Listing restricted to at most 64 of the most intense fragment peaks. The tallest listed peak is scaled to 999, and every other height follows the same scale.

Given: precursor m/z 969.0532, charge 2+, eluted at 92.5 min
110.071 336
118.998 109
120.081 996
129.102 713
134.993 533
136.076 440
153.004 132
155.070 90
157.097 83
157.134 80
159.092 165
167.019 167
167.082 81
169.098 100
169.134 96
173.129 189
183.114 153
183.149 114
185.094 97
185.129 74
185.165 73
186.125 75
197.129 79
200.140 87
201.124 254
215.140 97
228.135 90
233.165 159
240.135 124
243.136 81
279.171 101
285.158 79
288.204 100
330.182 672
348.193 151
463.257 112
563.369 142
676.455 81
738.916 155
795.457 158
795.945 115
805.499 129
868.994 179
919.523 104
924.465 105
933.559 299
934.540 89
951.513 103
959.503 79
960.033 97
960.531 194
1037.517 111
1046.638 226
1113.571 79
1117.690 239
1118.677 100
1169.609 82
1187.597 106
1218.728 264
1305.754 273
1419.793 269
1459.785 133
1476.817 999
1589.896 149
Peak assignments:
- 120.081: imm. F
- 157.134: int. AI-CO
- 173.129: a2
- 183.114: b2-H2O
- 185.129: int. AI
- 201.124: b2
- 215.140: int. EL-CO
- 243.136: int. EL
- 285.158: int. IGN
- 288.204: y2
- 330.182: b3-H2O
- 348.193: b3
- 563.369: y4
- 676.455: y5
- 738.916: y13 2+
- 795.457: y14 2+
- 805.499: y6
- 868.994: y15 2+
- 919.523: y16 2+
- 933.559: y7
- 960.033: prec-H2O 2+
- 960.531: prec-NH3 2+
- 1046.638: y8
- 1117.690: y9
- 1218.728: y10
- 1305.754: y11
- 1419.793: y12
- 1459.785: y13-NH3
- 1476.817: y13
- 1589.896: y14
Candidate peptides:
1. VTFIGNSTAIQELFKRI (highly likely, 90%)
Theoretical neutral mass: 1936.0782 Da; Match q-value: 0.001; Source protein: Tubulin beta chain (TUBB, P07437); Residues: 365-381; Observed mass: 1936.092 Da; Residues the ladder does not order: F14-K15, R16-I17

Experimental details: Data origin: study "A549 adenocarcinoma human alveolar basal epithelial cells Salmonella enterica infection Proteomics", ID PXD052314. Species in the dataset: Escherichia coli and Homo sapiens. Sample details: strain: A549; material: cells. Protease: none. Acquisition details: instrument Orbitrap Exploris 480, fragmentation HCD.